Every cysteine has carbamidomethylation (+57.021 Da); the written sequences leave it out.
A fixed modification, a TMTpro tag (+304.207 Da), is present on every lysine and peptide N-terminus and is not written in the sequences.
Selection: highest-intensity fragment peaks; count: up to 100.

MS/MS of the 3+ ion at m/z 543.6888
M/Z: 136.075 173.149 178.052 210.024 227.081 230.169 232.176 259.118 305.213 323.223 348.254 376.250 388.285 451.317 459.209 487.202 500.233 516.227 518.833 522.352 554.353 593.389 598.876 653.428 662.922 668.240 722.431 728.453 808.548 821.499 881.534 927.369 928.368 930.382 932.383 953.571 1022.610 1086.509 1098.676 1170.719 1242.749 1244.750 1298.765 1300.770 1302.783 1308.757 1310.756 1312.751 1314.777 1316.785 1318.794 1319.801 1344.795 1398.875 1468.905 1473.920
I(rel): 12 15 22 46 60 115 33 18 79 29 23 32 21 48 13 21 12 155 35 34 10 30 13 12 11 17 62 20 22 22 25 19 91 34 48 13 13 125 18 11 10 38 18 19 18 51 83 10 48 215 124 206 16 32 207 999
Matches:
- AKVEAAK, 0.90
Modified residues: only the fixed ones | Formula: C55[13C]21H132N12[15N]6O19 | Matched intensity: 11% | Cleavages seen: 6 of 6 | Taxon: Rattus norvegicus
What each peak is:
| m/z | ion |
|---|---|
| 451.317 | y1 |
| 522.352 | y2 |
| 593.389 | y3 |
| 722.431 | y4 |
| 821.499 | y5 |
| 376.250 | b1 |
| 808.548 | b2 |
| 518.833 | b4++ |
| 554.353 | b5++ |
| 348.254 | a1 |
| 305.213 | tag ion |

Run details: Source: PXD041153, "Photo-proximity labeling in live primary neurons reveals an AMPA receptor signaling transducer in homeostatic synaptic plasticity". Sample from Rattus norvegicus. The sample: material: primary neurons. Digestion was done with trypsin. The spectra were recorded on Orbitrap Exploris 480. Fragments with a clear isotope pattern were recalculated as singly charged ions.